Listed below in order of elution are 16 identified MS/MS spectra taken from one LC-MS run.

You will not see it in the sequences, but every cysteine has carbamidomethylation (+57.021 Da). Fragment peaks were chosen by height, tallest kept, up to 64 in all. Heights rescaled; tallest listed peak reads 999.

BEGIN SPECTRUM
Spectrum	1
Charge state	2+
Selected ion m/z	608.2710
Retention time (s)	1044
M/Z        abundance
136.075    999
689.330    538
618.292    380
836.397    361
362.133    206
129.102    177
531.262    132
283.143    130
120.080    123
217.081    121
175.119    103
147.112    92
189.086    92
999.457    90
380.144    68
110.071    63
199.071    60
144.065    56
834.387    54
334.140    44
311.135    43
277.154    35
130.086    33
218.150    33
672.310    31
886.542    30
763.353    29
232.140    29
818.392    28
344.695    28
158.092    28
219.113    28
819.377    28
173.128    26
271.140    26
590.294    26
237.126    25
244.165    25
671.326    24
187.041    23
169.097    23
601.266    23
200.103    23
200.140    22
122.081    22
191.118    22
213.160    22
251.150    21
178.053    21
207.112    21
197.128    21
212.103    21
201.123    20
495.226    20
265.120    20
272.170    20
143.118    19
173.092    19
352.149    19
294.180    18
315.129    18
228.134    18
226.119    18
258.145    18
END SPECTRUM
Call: DTYFASGNQGR, 99%
Matched intensity: 75%
Bond coverage: 7 of 10
Fragment annotation:
imm(Y): 136.075
y(7): 689.330
y(6): 618.292
y(8): 836.397
b(3)-H2O: 362.133
y(5): 531.262
int. YF-CO: 283.143
imm(F): 120.080
b(2): 217.081
y(1): 175.119
a(2): 189.086
y(9): 999.457
b(3): 380.144
b(2)-H2O: 199.071
int. YF: 311.135
y(7)-NH3: 672.310
y(2): 232.140
y(8)-H2O: 818.392
y(1)-NH3: 158.092
int. FA: 219.113
y(8)-NH3: 819.377
y(7)-H2O: 671.326
y(6)-NH3: 601.266
int. FA-CO: 191.118
int. TY: 265.120
a(3): 352.149

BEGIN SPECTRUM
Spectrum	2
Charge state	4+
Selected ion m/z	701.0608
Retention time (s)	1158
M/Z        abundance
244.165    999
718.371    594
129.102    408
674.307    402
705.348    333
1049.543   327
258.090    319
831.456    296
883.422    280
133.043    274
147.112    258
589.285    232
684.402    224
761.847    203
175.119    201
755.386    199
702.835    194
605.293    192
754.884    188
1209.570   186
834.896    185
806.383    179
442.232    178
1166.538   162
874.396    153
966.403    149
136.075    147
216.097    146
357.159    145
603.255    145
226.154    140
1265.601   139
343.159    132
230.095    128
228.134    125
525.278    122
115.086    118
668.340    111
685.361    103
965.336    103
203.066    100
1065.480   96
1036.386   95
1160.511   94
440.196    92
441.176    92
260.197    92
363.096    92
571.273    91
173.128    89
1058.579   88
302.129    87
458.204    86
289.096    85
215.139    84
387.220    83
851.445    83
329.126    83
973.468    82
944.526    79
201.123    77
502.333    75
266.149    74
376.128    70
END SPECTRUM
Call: VSCQQCSDAPCVTVCPTGAAHRDPK, 90%
Matched intensity: 47%
Bond coverage: 11 of 24
Fragment annotation:
y(2): 244.165
y(1)-H2O: 129.102
y(13)²⁺: 705.348
y(10): 1049.543
y(16)²⁺: 883.422
imm(C(cam)): 133.043
y(1): 147.112
y(16)³⁺: 589.285
y(14)²⁺+i: 755.386
y(11)²⁺: 605.293
y(14)²⁺: 754.884
y(11): 1209.570
y(15)²⁺: 834.896
int. PCV: 357.159
b(5): 603.255
y(2)-H2O: 226.154
y(10)²⁺: 525.278
b(8): 965.336
b(9): 1036.386
int. CSD: 363.096
int. PCVT: 458.204
y(8): 851.445
b(3)-H2O: 329.126
int. SCQ: 376.128

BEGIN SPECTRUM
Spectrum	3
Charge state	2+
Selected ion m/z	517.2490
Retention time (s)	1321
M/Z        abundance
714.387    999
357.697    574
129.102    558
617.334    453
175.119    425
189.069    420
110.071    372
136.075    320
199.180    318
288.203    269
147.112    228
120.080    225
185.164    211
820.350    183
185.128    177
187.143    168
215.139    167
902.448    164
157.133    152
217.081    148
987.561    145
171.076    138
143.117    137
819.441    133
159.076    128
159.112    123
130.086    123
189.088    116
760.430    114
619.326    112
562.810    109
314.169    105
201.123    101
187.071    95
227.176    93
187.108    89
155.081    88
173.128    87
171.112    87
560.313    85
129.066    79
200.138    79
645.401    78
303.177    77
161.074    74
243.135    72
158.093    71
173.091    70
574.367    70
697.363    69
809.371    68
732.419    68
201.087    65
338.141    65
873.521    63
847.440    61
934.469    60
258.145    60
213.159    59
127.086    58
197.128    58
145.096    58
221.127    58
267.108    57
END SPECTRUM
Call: MGMPGGNTIR, 99%
Matched intensity: 35%
Bond coverage: 7 of 9
Fragment annotation:
y(7): 714.387
y(7)²⁺: 357.697
y(6): 617.334
y(1): 175.119
b(2): 189.069
y(2): 288.203
y(9): 902.448
y(5): 560.313
a(2): 161.074
y(1)-NH3: 158.093
y(7)-NH3: 697.363

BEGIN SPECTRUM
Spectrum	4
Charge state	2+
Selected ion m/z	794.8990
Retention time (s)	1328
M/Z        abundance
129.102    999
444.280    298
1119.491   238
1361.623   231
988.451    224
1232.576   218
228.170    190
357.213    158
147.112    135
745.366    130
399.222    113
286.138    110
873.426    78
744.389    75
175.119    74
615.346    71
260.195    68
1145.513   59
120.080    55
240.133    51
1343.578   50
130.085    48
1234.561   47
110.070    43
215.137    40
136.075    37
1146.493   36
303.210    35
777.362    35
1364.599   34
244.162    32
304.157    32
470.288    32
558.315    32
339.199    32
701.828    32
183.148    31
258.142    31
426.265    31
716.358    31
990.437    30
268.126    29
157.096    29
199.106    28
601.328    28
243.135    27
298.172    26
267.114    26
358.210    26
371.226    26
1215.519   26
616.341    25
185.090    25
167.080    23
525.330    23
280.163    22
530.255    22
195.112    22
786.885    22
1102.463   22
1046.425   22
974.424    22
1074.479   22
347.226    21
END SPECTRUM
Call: VKELMDEEGNPSLK, 99%
Matched intensity: 77%
Bond coverage: 13 of 13
Fragment annotation:
y(1)-H2O: 129.102
y(4): 444.280
y(10): 1119.491
y(12): 1361.623
y(9): 988.451
y(11): 1232.576
b(2): 228.170
b(3): 357.213
y(1): 147.112
y(13)²⁺: 745.366
y(8): 873.426
y(7): 744.389
y(6): 615.346
y(2): 260.195
b(10): 1145.513
int. KE-H2O: 240.133
y(1)-NH3: 130.085
int. EL-CO: 215.137
b(4): 470.288
y(5): 558.315
b(3)-H2O: 339.199
int. KE: 258.142
y(4)-H2O: 426.265
b(6): 716.358
int. PS-CO: 157.096
b(5): 601.328
int. EL: 243.135
int. PSL: 298.172
int. KEL: 371.226
int. PS: 185.090
int. PS-H2O: 167.080
int. PSL-H2O: 280.163
y(10)-NH3: 1102.463
y(3): 347.226

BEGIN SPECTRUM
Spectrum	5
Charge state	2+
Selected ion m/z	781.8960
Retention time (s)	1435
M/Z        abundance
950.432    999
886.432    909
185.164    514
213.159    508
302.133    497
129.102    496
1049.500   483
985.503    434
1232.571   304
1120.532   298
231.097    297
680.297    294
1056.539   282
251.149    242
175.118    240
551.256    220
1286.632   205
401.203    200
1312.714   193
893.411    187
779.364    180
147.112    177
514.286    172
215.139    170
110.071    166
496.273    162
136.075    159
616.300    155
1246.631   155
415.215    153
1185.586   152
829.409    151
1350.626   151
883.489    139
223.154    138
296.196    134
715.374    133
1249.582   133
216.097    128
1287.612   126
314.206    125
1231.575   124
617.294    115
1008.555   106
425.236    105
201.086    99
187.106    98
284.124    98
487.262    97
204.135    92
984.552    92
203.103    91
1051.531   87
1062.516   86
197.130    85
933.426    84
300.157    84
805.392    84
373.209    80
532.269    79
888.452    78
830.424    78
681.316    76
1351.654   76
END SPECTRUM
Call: VLTEAVGNVEGM(+15.99)TAR, 99%
Matched intensity: 73%
Bond coverage: 10 of 14
Fragment annotation:
y(9): 950.432
y(9)-CH4SO: 886.432
a(2): 185.164
b(2): 213.159
int. TEA: 302.133
y(10): 1049.500
y(10)-CH4SO: 985.503
y(11): 1120.532
int. TE: 231.097
y(6): 680.297
y(11)-CH4SO: 1056.539
y(1): 175.118
y(5): 551.256
y(13)-CH4SO: 1286.632
int. TEAV: 401.203
y(8): 893.411
y(7): 779.364
b(5): 514.286
int. LT: 215.139
b(5)-H2O: 496.273
y(6)-CH4SO: 616.300
int. LTEA: 415.215
y(12)-CH4SO: 1185.586
y(8)-CH4SO: 829.409
y(13): 1350.626
b(9): 883.489
b(3)-H2O: 296.196
y(7)-CH4SO: 715.374
y(12): 1249.582
b(3): 314.206
y(12)-H2O: 1231.575
b(4)-H2O: 425.236
int. EA: 201.086
int. TEA-H2O: 284.124
y(5)-CH4SO: 487.262
int. TE-CO: 203.103
b(11)-H2O: 1051.531
int. LT-H2O: 197.130
int. EAV: 300.157

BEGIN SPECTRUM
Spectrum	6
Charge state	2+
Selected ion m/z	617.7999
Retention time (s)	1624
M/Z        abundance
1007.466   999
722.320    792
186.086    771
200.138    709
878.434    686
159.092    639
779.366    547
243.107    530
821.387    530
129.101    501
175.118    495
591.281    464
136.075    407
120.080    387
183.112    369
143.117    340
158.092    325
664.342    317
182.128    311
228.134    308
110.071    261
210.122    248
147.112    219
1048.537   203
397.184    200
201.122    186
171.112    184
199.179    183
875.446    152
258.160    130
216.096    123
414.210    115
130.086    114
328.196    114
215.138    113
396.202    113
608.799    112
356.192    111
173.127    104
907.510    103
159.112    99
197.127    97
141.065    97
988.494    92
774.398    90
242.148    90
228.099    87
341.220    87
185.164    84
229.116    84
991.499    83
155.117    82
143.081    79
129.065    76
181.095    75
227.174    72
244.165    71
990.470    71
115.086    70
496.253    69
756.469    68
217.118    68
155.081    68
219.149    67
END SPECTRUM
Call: QVWVMGNTGSR, 90%
Matched intensity: 40%
Bond coverage: 5 of 10
Fragment annotation:
y(9): 1007.466
y(7): 722.320
a(2): 200.138
imm(W): 159.092
y(8): 821.387
y(1): 175.118
y(6): 591.281
y(1)-NH3: 158.092
b(2): 228.134
b(2)-H2O: 210.122
b(3)-NH3: 397.184
b(3): 414.210
b(3)-H2O: 396.202
prec-H2O²⁺: 608.799
b(4)-NH3: 496.253

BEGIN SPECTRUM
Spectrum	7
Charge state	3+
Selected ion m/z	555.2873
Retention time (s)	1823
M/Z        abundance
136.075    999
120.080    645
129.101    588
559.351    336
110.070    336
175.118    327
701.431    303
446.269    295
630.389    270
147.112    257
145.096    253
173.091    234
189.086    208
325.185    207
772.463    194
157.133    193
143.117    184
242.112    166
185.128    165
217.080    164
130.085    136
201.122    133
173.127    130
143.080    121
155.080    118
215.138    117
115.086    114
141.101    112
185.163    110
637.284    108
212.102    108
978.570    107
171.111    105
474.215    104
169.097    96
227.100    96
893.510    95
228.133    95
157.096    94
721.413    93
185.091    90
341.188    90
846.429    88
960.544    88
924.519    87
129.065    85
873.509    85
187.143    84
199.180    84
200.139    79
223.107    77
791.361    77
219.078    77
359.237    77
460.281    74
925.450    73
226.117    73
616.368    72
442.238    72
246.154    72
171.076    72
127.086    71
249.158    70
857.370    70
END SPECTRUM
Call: ATSMAGGQSTAAALSLAR, 99%
Matched intensity: 27%
Bond coverage: 11 of 17
Fragment annotation:
y(5): 559.351
y(1): 175.118
y(7): 701.431
y(4): 446.269
y(6): 630.389
a(2): 145.096
b(2): 173.091
y(8): 772.463
b(3)-H2O: 242.112
b(2)-H2O: 155.080
y(10): 960.544
y(9): 873.509
y(3): 359.237
y(2): 246.154

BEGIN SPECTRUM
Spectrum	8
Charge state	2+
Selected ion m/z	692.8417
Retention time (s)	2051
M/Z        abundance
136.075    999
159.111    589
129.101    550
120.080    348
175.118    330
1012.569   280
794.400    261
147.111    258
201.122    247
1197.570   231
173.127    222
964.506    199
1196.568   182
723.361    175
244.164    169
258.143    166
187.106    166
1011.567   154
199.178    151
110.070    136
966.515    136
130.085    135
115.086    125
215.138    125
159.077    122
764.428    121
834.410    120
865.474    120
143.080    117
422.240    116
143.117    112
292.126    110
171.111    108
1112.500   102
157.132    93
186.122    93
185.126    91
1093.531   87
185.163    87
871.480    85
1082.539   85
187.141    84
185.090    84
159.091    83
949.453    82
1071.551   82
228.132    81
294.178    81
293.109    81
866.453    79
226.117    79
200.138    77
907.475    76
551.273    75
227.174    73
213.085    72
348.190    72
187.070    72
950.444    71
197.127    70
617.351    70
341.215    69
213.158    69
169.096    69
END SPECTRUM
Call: AGYEGLATAEGAFK, 99%
Matched intensity: 37%
Bond coverage: 9 of 13
Fragment annotation:
imm(Y): 136.075
y(1)-H2O: 129.101
imm(F): 120.080
y(8): 794.400
y(1): 147.111
y(10): 964.506
y(7): 723.361
y(1)-NH3: 130.085
b(9): 834.410
y(4): 422.240
b(3): 292.126
y(11): 1093.531
y(2): 294.178
y(9): 907.475
y(5): 551.273
y(3)-NH3: 348.190

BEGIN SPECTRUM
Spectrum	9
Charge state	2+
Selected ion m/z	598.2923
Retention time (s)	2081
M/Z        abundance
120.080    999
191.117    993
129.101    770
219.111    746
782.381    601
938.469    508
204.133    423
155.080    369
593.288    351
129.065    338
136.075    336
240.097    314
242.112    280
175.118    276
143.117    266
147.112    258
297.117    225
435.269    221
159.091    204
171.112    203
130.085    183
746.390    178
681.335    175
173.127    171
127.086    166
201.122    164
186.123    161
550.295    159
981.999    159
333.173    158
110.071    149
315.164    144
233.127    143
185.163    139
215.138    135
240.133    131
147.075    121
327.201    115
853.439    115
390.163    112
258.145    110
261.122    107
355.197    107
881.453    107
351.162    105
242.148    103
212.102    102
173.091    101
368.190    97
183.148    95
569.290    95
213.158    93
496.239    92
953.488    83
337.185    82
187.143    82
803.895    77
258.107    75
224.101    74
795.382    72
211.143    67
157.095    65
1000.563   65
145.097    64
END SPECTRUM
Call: EQGVTMDFIR, 99%
Matched intensity: 28%
Bond coverage: 7 of 9
Fragment annotation:
imm(F): 120.080
y(6): 782.381
y(8): 938.469
b(2)-H2O: 240.097
y(1): 175.118
b(3)-H2O: 297.117
y(3): 435.269
y(5): 681.335
y(4): 550.295
int. GVT-H2O: 240.133
int. GVT: 258.145
y(7): 881.453
b(2): 258.107
Likely interfering peptide: AFLPGSLVDTRPVKDTTPYEGK/4 at m/z 598.57, with y(1) 147.112, y(2) 204.133, b(2) 219.111, y(3) 333.173, y(4) 496.239, y(5) 593.288, y(7) 795.382

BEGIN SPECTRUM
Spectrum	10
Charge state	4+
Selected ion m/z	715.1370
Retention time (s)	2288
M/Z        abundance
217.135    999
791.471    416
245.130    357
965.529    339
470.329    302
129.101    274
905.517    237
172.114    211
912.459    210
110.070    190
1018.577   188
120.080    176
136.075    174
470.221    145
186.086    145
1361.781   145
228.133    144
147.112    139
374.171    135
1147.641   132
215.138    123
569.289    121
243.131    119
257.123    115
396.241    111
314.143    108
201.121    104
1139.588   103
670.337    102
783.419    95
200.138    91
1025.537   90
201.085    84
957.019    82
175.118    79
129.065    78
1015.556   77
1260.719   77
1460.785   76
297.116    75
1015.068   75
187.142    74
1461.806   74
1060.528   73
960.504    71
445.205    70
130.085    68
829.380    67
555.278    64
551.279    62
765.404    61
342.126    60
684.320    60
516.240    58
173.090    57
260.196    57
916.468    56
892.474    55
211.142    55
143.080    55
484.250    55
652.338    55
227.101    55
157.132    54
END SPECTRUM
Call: MLEAAGQQVPEDKVTLEINPSHPLLK, 99%
Matched intensity: 75%
Bond coverage: 16 of 25
Fragment annotation:
a(2): 217.135
y(7): 791.471
b(2): 245.130
y(17)²⁺: 965.529
y(4): 470.329
y(1)-H2O: 129.101
y(8): 905.517
imm(H): 110.070
y(9): 1018.577
int. PEDK: 470.221
int. GQ: 186.086
y(12): 1361.781
int. QV: 228.133
y(1): 147.112
b(3): 374.171
y(10): 1147.641
int. TL: 215.138
int. PEDKV: 569.289
int. LE: 243.131
int. QQ: 257.123
y(7)²⁺: 396.241
int. GQQ: 314.143
int. VT: 201.121
int. PEDKVT: 670.337
int. QV-CO: 200.138
int. EA: 201.085
y(17)-NH3²⁺: 957.019
int. AG: 129.065
y(11): 1260.719
y(18)²⁺: 1015.068
y(3)²⁺: 187.142
b(4): 445.205
y(1)-NH3: 130.085
b(8): 829.380
int. PED: 342.126
b(5): 516.240
int. EA-CO: 173.090
y(2): 260.196
int. PL: 211.142
int. AA: 143.080
int. PE: 227.101

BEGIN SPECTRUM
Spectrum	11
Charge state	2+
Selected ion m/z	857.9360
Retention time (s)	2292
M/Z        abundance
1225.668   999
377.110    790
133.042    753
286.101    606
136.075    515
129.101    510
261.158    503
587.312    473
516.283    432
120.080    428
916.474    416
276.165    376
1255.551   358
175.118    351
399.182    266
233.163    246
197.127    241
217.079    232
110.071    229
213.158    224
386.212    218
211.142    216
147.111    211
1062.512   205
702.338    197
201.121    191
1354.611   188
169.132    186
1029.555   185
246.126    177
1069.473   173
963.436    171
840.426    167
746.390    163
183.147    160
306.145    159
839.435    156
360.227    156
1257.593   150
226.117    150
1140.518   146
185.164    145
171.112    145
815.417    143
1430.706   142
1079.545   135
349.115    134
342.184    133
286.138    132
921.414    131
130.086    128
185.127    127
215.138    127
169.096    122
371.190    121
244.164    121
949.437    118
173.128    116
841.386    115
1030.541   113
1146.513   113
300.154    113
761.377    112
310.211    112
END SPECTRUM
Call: TDCIPVITLDGPAASGK, 99%
Matched intensity: 36%
Bond coverage: 9 of 16
Fragment annotation:
y(13): 1225.668
b(3): 377.110
imm(C(cam)): 133.042
y(1)-H2O: 129.101
y(7): 587.312
y(10): 916.474
b(2): 217.079
y(1): 147.111
y(8): 702.338
y(11): 1029.555
int. GPA: 226.117
y(9): 815.417
a(3): 349.115
int. LDG: 286.138
y(1)-NH3: 130.086
int. IPV: 310.211

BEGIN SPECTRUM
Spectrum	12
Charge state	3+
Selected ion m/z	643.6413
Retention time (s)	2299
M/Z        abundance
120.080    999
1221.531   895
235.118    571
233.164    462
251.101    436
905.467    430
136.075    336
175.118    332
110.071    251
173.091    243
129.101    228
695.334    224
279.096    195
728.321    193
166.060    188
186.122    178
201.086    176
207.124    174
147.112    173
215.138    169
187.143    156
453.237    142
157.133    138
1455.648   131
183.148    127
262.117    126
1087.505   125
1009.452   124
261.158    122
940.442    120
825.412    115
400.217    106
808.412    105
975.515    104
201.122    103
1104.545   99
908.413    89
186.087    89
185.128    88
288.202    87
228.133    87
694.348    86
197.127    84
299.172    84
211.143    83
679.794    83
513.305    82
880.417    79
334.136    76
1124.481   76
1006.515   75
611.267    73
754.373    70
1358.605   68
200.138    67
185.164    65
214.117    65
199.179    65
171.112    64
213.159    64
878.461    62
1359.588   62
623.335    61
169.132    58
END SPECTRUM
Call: LFNVPHPDEGEGSFLDR, 99%
Matched intensity: 37%
Bond coverage: 10 of 16
Fragment annotation:
imm(F): 120.080
y(11): 1221.531
a(2): 233.164
y(1): 175.118
imm(H): 110.071
y(13)²⁺: 728.321
y(13): 1455.648
y(9): 1009.452
b(2): 261.158
y(16)²⁺: 908.413
y(6): 694.348
y(12)²⁺: 679.794
y(8): 880.417
y(10): 1124.481
y(11)²⁺: 611.267
y(12): 1358.605
Likely interfering peptide: AEFDAMVDYVK/2 at m/z 644.30, with y(1) 147.112, b(2) 201.086, y(5) 623.335, y(6) 754.373, y(7) 825.412, y(8) 940.442, y(9) 1087.505

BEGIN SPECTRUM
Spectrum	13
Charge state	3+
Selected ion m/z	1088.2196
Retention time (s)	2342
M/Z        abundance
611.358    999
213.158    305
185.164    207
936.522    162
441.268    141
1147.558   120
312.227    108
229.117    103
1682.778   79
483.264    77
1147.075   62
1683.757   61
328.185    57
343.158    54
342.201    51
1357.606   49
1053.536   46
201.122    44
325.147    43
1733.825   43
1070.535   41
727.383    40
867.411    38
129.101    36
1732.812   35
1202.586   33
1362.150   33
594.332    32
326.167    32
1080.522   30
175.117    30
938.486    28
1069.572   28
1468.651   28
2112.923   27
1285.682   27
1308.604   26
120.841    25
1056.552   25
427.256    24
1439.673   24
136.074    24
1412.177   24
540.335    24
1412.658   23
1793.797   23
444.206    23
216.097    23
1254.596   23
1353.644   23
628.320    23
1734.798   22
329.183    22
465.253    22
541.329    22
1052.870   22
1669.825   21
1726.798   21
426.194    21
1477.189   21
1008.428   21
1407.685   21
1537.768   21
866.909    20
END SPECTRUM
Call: VIVEVNTSQPVELEGMHDSYVPLDPPNRK, 90%
Matched intensity: 67%
Bond coverage: 9 of 28
Fragment annotation:
y(5): 611.358
b(2): 213.158
a(2): 185.164
y(8): 936.522
b(4): 441.268
b(3): 312.227
int. VE: 229.117
int. VEV: 328.185
int. EVN: 343.158
int. IVE: 342.201
int. VE-CO: 201.122
int. EVN-H2O: 325.147
y(1)-H2O: 129.101
y(21)-NH3²⁺: 1202.586
y(24)²⁺: 1362.150
y(5)-NH3: 594.332
int. PVE: 326.167
y(11): 1285.682
imm(Y): 136.074
b(5): 540.335
int. EVNT: 444.206
int. NT: 216.097
y(22)²⁺: 1254.596
y(24)-NH3²⁺: 1353.644
int. PPNR: 465.253
y(13): 1537.768

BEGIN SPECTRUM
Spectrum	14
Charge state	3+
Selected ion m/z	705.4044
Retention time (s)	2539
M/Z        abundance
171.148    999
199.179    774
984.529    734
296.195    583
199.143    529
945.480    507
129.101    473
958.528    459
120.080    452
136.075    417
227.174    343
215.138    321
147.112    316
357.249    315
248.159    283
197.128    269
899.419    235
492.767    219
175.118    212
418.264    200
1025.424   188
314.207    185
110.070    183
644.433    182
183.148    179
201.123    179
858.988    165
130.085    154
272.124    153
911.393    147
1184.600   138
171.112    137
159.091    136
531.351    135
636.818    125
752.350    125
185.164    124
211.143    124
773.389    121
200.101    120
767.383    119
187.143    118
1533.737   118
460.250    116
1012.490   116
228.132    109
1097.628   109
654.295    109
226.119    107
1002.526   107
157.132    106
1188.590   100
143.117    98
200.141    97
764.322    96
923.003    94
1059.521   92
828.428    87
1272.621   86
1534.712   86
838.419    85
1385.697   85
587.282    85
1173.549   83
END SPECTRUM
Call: VVAQGLRPASYDNVLLGITK, 90%
Matched intensity: 34%
Bond coverage: 8 of 19
Fragment annotation:
a(2): 171.148
b(2): 199.143
y(1)-H2O: 129.101
y(18)²⁺: 958.528
imm(Y): 136.075
y(1): 147.112
y(2): 248.159
y(4): 418.264
y(6)-NH3²⁺: 314.207
y(6): 644.433
y(4)-NH3²⁺: 201.123
y(16)²⁺: 858.988
y(1)-NH3: 130.085
y(5): 531.351
y(17)²⁺: 923.003

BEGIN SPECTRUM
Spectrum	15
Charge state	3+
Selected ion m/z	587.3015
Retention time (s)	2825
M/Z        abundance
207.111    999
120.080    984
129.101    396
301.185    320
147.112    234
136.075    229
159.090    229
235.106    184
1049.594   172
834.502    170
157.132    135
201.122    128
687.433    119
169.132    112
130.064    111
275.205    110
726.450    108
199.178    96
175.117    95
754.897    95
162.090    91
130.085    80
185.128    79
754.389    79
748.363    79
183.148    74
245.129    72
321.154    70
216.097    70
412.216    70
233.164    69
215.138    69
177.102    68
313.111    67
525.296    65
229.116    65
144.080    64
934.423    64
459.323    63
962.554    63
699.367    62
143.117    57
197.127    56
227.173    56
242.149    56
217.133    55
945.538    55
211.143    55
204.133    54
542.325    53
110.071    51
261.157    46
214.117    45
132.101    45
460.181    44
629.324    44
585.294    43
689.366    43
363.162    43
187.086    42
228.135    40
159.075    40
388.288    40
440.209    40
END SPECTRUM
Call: SFQGSGFSQFVEALKK, 90%
Matched intensity: 59%
Bond coverage: 10 of 15
Fragment annotation:
a(2): 207.111
imm(F): 120.080
y(1)-H2O: 129.101
y(1): 147.112
b(2): 235.106
y(9): 1049.594
y(7): 834.502
int. AL-CO: 157.132
int. VE-CO: 201.122
y(6): 687.433
y(2): 275.205
y(14)-H2O²⁺+i: 754.897
y(1)-NH3: 130.085
int. AL: 185.128
y(14)-H2O²⁺: 754.389
int. SQ: 216.097
y(9)²⁺: 525.296
int. VE: 229.116
y(4): 459.323
y(8): 962.554
y(13)²⁺: 699.367
y(8)-NH3: 945.538
b(3): 363.162
y(3): 388.288

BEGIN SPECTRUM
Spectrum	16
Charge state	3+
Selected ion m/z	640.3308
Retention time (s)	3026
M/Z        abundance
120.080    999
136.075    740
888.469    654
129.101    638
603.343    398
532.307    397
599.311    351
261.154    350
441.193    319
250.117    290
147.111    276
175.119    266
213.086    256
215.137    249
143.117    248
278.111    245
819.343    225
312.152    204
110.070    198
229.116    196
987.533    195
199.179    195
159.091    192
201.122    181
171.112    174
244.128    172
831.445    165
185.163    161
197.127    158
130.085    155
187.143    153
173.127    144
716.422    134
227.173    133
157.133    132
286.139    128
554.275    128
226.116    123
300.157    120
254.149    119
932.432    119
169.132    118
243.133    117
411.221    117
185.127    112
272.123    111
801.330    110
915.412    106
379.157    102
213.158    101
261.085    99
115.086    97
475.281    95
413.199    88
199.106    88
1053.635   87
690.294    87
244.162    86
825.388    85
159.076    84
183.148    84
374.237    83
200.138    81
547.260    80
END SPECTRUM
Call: NYTPDVELVGDIAGTLNK, 99%
Matched intensity: 53%
Bond coverage: 14 of 17
Fragment annotation:
imm(Y): 136.075
y(9): 888.469
y(1)-H2O: 129.101
y(6): 603.343
y(5): 532.307
y(2): 261.154
int. PDVE: 441.193
a(2): 250.117
y(1): 147.111
b(2): 278.111
b(7): 819.343
int. PDV: 312.152
y(10): 987.533
y(2)-NH3: 244.128
y(8): 831.445
y(1)-NH3: 130.085
y(7): 716.422
int. GDI: 286.139
int. PDVEL: 554.275
b(8): 932.432
int. VGD: 272.123
b(7)-H2O: 801.330
b(8)-NH3: 915.412
b(3): 379.157
b(2)-NH3: 261.085
y(4): 475.281
int. TPDV: 413.199
b(6): 690.294
y(3): 374.237

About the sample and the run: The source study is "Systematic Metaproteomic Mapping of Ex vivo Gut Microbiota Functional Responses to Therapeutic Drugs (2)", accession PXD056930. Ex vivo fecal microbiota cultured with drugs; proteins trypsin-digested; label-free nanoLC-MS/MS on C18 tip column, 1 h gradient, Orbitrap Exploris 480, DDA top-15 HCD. Sample conditions: organism: human gut metagenome; material: feces (ex vivo cultured gut microbiota). The proteins had been digested by trypsin. Instrument = Orbitrap Exploris 480; fragmentation = HCD.